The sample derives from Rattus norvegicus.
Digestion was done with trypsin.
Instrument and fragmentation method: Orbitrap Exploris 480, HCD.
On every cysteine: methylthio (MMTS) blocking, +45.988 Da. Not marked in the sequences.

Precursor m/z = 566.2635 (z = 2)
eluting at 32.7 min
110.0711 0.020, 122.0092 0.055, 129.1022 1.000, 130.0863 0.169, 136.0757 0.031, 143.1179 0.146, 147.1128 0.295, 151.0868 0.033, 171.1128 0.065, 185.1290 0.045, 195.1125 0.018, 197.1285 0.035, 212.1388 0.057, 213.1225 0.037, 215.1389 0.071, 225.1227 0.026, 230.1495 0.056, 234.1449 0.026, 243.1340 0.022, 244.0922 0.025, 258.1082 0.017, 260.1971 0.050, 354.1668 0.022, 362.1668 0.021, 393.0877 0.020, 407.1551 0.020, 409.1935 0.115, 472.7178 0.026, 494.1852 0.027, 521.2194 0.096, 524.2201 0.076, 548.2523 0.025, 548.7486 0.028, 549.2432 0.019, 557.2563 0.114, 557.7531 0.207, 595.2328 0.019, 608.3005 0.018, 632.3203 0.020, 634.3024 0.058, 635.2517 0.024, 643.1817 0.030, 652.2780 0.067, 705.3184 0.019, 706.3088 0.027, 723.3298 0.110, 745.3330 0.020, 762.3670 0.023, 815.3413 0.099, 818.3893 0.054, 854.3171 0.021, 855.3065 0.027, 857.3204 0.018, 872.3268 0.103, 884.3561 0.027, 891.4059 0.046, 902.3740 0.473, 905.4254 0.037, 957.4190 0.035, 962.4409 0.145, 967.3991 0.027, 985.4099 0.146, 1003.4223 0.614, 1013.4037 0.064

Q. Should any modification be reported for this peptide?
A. No, none to report.

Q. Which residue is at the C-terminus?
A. K, lysine.

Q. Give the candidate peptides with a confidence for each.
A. KTSYQDCIK - secure

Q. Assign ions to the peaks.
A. 129.10 is y1-H2O | 1003.42 is y8 | 902.37 is y7 | 147.11 is y1 | 557.75 is precursor-NH3(2+) | 130.09 is y1-NH3 | 985.41 is b8 | 409.19 is y3 | 557.26 is precursor-H2O(2+) | 723.33 is b6 | 872.33 is b7 | 815.34 is y6 | 524.22 is y4 | 652.28 is y5 | 212.14 is b2-H2O | 230.15 is b2 | 260.20 is y2 | 213.12 is b2-NH3 | 957.42 is a8 | 136.08 is imm(Y) | 706.31 is b6-NH3 | 494.19 is SYQD internal | 967.40 is b8-H2O | 855.31 is b7-NH3 | 884.36 is y7-H2O | 244.09 is QD internal | 635.25 is y5-NH3 | 854.32 is b7-H2O | 362.17 is b6(2+) | 407.16 is YQD internal | 393.09 is QDC internal | 705.32 is b6-H2O | 608.30 is b5

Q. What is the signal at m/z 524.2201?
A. That's y4 at m/z 524.2201, in other words the last 4 residues (DCIK), charge 1+.

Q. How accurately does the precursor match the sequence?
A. theoretical_mz=566.2623; error=+2.1 ppm.